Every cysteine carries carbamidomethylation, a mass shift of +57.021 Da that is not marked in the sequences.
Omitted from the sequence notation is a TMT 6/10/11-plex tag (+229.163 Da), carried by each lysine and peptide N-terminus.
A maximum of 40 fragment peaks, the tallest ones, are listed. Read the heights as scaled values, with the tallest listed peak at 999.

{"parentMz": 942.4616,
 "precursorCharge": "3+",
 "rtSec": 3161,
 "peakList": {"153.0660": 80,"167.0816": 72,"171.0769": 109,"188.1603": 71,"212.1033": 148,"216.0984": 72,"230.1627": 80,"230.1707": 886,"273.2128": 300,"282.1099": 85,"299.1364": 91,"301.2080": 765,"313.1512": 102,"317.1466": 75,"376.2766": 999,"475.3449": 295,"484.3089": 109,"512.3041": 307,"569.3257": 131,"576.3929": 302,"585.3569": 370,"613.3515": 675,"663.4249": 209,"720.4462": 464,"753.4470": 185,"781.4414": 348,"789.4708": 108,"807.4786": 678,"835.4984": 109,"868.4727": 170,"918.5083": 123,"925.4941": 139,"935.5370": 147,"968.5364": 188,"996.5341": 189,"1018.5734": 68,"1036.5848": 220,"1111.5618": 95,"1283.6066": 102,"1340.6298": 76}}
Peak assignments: 376.2766 y1+ | 475.3449 y2+ | 576.3929 y3+ | 663.4249 y4+ | 720.4462 y5+ | 807.4786 y6+ | 935.5370 y7+ | 1036.5848 y8+ | 301.2080 b1+ | 512.3041 b3+ | 613.3515 b4+ | 781.4414 b6+ | 868.4727 b7+ | 925.4941 b8+ | 996.5341 b9+ | 1111.5618 b10+ | 1283.6066 b12+ | 1340.6298 b13+ | 789.4708 y6-H2O+ | 918.5083 y7-NH3+ | 1018.5734 y8-H2O+ | 273.2128 a1+ | 484.3089 a3+ | 585.3569 a4+ | 753.4470 a6+ | 968.5364 a9+ | 212.1033 int. PN | 216.0984 int. NT | 299.1364 int. SQT-H2O | 313.1512 int. PNT | 317.1466 int. SQT | 230.1707 whole tag
Interpretation: APNTPASGAN[+0.9840]GDGSM[+15.9949]SQTQSGSTVK
Conf.: 0.99
Lower-ranked matches: nothing close
Mods: deamidation on N10 and oxidation on M15
Mass error: +2.8 ppm

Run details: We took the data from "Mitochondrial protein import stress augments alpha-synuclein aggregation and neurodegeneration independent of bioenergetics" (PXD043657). Material from Mus musculus was analysed. Sample details: material: spinal cord, Triton X-100 insoluble fraction; extract: 0.5% Triton X-100 insoluble fraction. The protein sample was treated with trypsin for digestion. Acquisition was done on Orbitrap Fusion Lumos.